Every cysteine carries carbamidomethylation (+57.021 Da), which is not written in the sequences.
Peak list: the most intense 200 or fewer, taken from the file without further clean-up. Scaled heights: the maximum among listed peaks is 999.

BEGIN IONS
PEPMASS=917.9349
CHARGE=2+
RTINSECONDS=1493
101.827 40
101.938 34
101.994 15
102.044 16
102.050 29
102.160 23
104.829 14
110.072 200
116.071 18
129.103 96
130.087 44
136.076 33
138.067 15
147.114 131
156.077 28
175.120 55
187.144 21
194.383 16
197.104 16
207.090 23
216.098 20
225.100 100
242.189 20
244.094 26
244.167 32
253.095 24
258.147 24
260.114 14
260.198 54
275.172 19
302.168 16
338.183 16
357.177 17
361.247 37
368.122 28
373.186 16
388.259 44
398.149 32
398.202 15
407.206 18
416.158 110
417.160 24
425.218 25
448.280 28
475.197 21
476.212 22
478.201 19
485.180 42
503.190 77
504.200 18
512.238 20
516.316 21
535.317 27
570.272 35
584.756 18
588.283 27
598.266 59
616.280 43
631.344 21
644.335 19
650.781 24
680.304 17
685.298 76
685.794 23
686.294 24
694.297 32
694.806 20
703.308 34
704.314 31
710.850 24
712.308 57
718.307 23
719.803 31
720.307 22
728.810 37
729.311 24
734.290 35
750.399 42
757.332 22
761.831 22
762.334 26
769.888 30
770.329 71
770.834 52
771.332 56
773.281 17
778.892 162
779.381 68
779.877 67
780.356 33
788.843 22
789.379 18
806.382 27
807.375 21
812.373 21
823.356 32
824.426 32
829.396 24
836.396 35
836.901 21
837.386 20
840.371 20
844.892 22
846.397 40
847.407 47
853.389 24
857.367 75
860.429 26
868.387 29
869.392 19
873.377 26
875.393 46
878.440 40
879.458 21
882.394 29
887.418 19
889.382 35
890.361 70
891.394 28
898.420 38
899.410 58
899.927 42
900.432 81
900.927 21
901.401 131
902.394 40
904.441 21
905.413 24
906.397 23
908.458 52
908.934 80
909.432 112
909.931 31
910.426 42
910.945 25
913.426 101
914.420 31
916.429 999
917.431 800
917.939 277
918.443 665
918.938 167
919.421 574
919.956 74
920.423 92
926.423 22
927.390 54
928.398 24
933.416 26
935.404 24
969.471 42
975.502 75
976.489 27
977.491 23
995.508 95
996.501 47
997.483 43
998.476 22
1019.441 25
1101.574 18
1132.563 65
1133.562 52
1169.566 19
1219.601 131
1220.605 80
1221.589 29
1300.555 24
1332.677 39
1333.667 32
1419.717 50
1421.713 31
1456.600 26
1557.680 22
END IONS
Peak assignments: 147.114 [y1]; 260.198 [y2]; 361.247 [y3]; 448.280 [y4]; 535.317 [y5]; 750.399 [y7]; 908.458 [y9]; 995.508 [y10]; 1132.563 [y11]; 1219.601 [y12]; 1332.677 [y13]; 1419.717 [y14]; 778.892 [y15++]; 836.396 [y16++]; 416.158 [b3]; 503.190 [b4]; 616.280 [b5]; 703.308 [b6]; 840.371 [b7]; 927.390 [b8]; 1300.555 [b12]; 650.781 [b12++]; 694.297 [b13++]; 844.892 [b16++]; 129.103 [y1-H2O]; 130.087 [y1-NH3]; 242.189 [y2-H2O]; 631.344 [y6-H2O]; 769.888 [y15-H2O++]; 398.149 [b3-H2O]; 485.180 [b4-H2O]; 598.266 [b5-H2O]; 685.298 [b6-H2O]; 584.756 [b11-H2O++]; 1456.600 [b14-H2O]; 728.810 [b14-H2O++]; 1557.680 [b15-H2O]; 475.197 [a4]; 588.283 [a5]; 812.373 [a7]; 899.410 [a8]; 908.934 [parent-H2O++]; 909.432 [parent-NH3++]; 917.939 [parent++]; 197.104 [internal HS-CO]; 207.090 [internal HS-H2O]; 216.098 [internal TN]; 225.100 [internal HS]; 253.095 [internal DH]; 338.183 [internal HSL]; 425.218 [internal HSLS]; 110.072 [Imm-H]; 136.076 [Imm-Y]; 417.160 [b3 isotope]; 704.314 [b6 isotope]; 729.311 [b14-H2O++ isotope]; 836.901 [y16++ isotope]; 909.931 [parent-NH3++ isotope]; 910.426 [parent-NH3++ 2nd isotope]; 928.398 [b8 isotope]; 1133.562 [y11 isotope]; 1220.605 [y12 isotope]
Candidate peptides: {"YDHSLSHSSATNSSTIK": 0.99}
Elemental formula: C76H119N23O30
Monoisotopic mass: 1833.8493 Da
Share of listed intensity explained: 33%
Cleavages seen: 14 of 16
From protein: Ifr2p (IFR2, A0A1D8PSE7)
Position in protein: 112-128
Protein's organism: Candida albicans
Neutral mass: 1833.855 Da
Stretches of unproven order: S9-A10, T11-N12

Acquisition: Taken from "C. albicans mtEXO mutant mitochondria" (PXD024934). The sample under study is from Candida albicans. The digesting enzyme was trypsin. Instrument = LTQ Orbitrap Elite; fragmentation = HCD.